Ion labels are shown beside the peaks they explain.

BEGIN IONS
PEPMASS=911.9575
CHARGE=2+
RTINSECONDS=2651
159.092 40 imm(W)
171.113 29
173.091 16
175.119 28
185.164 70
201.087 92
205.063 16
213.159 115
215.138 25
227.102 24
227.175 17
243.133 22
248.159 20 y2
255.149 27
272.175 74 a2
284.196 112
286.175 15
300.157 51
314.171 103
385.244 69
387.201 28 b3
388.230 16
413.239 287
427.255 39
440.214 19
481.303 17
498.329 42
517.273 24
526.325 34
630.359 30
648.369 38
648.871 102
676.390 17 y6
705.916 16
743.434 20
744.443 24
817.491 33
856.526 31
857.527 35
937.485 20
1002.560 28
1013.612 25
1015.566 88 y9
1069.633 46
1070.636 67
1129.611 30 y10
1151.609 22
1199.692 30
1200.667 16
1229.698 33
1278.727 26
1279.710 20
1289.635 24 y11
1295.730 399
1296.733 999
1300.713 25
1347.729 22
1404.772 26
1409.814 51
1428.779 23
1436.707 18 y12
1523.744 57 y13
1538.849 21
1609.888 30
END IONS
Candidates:
1. WLSFC(cam)NPELSDIITK	good, 90%
Modifications: carbamidomethylation on C5 | Formula: C83H127N19O25S | Explained intensity: 10% | Order taken from the database: W1-L2, P7-L9, S10-I13, T14-K15
Another precursor seems to contribute: LVAEIPEGGVLLLENVR/2 at m/z 911.03, with 175.119 y1, 213.159 b2, 284.196 b3, 388.230 y3, 413.239 b4, 517.273 y4, 526.325 b5, 630.359 y5, 856.526 y7, 1069.633 y10, 1295.730 y12

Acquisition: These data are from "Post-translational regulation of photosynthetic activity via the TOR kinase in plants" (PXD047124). Organism: Nicotiana benthamiana. Recorded for this sample: material: leaf; treatment: biotin labelling; time: 30 min; extract: streptavidin enrichment of biotinylated proteins. Digestion of the proteins employed trypsin. How were the spectra acquired? On Q Exactive, using HCD.